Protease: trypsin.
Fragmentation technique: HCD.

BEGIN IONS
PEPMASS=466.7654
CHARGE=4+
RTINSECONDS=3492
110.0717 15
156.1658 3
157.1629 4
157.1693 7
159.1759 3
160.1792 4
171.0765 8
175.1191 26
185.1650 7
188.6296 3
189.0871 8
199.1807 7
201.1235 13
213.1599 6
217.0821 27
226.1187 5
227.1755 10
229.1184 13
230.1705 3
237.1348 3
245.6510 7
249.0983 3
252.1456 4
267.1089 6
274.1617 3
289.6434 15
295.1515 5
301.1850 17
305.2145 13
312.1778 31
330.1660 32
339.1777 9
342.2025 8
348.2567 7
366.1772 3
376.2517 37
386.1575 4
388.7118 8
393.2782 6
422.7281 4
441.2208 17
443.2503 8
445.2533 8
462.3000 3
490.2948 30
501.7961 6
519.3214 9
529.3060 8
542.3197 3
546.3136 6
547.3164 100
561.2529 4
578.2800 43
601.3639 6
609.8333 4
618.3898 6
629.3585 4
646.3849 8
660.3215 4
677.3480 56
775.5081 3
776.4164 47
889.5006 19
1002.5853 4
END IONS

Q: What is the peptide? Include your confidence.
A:
1. (+304.21)-ANGVTDLLVVHEHR (prob. 99%)

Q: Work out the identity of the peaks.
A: 110.0717 is immonium H, 175.1191 is y1, 185.1650 is int. LV-CO, 189.0871 is int. TD-CO, 199.1807 is int. LL-CO, 201.1235 is int. VT, 213.1599 is int. LV, 217.0821 is int. TD, 227.1755 is int. LL, 229.1184 is int. DL, 237.1348 is int. VH, 249.0983 is int. HE-H2O, 267.1089 is int. HE, 289.6434 is y4++, 295.1515 is y2-NH3, 305.2145 is intact tag, 312.1778 is y2, 330.1660 is int. TDL, 339.1777 is y5++, 342.2025 is int. DLL, 348.2567 is a1, 366.1772 is int. VHE, 376.2517 is b1, 388.7118 is y6++, 441.2208 is y3, 443.2503 is int. TDLL, 445.2533 is y7++, 462.3000 is a2, 490.2948 is b2, 501.7961 is y8++, 519.3214 is a3, 529.3060 is b3-H2O, 547.3164 is b3, 561.2529 is y4-NH3, 578.2800 is y4, 609.8333 is y10++, 618.3898 is a4, 629.3585 is b4-NH3, 646.3849 is b4, 660.3215 is y5-NH3, 677.3480 is y5, 776.4164 is y6, 889.5006 is y7, 1002.5853 is y8

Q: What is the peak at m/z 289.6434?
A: Ion y4++ is the peak at m/z 289.6434: the last 4 residues (HEHR), charge 2+.